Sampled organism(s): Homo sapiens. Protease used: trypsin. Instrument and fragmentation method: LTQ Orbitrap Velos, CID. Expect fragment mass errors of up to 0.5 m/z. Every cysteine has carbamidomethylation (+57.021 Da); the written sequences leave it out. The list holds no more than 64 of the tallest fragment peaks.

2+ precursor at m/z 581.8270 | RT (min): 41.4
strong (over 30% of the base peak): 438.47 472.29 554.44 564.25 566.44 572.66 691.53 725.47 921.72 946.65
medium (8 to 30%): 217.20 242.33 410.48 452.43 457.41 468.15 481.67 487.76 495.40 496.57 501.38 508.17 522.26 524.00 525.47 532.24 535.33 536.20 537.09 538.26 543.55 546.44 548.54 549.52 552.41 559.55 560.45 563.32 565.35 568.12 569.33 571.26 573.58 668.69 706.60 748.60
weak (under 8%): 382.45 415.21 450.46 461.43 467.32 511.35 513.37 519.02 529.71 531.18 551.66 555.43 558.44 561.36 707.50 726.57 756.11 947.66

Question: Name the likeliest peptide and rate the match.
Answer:
1. VAAPVGPVGPTPT	99%

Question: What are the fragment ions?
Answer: 217.20 -> y2, 242.33 -> b3, 410.48 -> a5, 415.21 -> y4, 438.47 -> b5, 467.32 -> a6, 472.29 -> y5, 495.40 -> b6, 571.26 -> y6, 572.66 -> p-H2O^2, 668.69 -> y7, 691.53 -> b8, 725.47 -> y8, 726.57 -> y8 M+1, 748.60 -> b9, 921.72 -> y10, 946.65 -> b11, 947.66 -> b11 M+1

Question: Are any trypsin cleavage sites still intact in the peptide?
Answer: The peptide contains none.